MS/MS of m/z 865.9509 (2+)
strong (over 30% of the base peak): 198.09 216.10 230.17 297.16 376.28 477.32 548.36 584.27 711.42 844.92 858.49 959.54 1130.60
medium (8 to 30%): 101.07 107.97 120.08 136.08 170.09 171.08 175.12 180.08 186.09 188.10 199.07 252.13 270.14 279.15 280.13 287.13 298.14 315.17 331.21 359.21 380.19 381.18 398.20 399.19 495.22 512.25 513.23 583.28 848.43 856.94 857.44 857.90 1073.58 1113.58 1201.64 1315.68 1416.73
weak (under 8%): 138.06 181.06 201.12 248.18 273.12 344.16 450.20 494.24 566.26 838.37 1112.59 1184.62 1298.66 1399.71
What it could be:
  QSVTNAGNTFYATK[TMT6plex] - 99%
Mass error: +2.0 ppm | Intensity explained: 79% | Backbone bonds with an ion: 12 of 13 | Order not shown by the fragments: Q1-S2
Annotated peaks:
* 101.07 = a1
* 120.08 = imm(F)
* 136.08 = imm(Y)
* 186.09 = internal NA
* 188.10 = a2
* 198.09 = b2-H2O
* 199.07 = b2-NH3
* 201.12 = internal VT
* 216.10 = b2
* 230.17 = whole tag
* 273.12 = internal GNT
* 287.13 = internal TNA
* 297.16 = b3-H2O
* 298.14 = b3-NH3
* 315.17 = b3
* 344.16 = internal TNAG
* 376.28 = y1
* 398.20 = b4-H2O
* 399.19 = b4-NH3
* 477.32 = y2
* 512.25 = b5-H2O
* 513.23 = b5-NH3
* 548.36 = y3
* 583.28 = b6-H2O
* 584.27 = b6-NH3
* 711.42 = y4
* 856.94 = precursor-H2O++
* 857.44 = precursor-H2O++ isotope
* 858.49 = y5
* 959.54 = y6
* 1073.58 = y7
* 1112.59 = y8-H2O
* 1113.58 = y8-NH3
* 1130.60 = y8
* 1184.62 = y9-NH3
* 1201.64 = y9
* 1298.66 = y10-NH3
* 1315.68 = y10
* 1399.71 = y11-NH3
* 1416.73 = y11

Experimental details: The sample originates from Eriocheir sinensis. Peptides were produced with trypsin as the protease. Fragmentation was carried out by HCD, with Q Exactive HF as the instrument.